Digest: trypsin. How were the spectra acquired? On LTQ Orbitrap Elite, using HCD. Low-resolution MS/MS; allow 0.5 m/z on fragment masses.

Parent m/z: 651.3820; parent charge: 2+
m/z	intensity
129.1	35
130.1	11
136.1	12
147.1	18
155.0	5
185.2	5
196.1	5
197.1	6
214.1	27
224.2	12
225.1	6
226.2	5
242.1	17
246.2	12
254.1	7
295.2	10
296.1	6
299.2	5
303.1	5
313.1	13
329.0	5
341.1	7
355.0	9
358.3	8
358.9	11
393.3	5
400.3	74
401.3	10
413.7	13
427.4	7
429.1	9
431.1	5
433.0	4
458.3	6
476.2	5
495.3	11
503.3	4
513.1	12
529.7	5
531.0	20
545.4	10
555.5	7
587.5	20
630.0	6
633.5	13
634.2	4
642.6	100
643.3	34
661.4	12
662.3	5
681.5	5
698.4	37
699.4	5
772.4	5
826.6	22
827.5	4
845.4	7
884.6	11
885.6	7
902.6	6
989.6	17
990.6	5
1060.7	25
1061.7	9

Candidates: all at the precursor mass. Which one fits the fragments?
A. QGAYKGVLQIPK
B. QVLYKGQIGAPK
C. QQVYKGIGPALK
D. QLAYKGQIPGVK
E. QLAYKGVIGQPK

It's D: QLAYKGQIPGVK.

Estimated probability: 99%
Fragment assignments: 129.1 = y1-H2O, 136.1 = immonium Y, 147.1 = y1, 214.1 = a2, 224.2 = b2-H2O, 242.1 = b2, 246.2 = y2, 295.2 = b3-H2O, 303.1 = y3, 313.1 = b3, 400.3 = y4, 401.3 = y4 13C, 413.7 = y8(2+), 458.3 = b4-H2O, 476.2 = b4, 495.3 = y5-H2O or y9(2+), 531.0 = y10(2+), 587.5 = y11(2+) or b5-NH3, 642.6 = precursor-H2O(2+), 661.4 = b6, 662.3 = b6 13C, 681.5 = y7-NH3, 698.4 = y7, 699.4 = y7 13C, 772.4 = b7-NH3, 826.6 = y8, 827.5 = y8 13C, 884.6 = b8-H2O, 902.6 = b8, 989.6 = y9, 990.6 = y9 13C, 1060.7 = y10, 1061.7 = y10 13C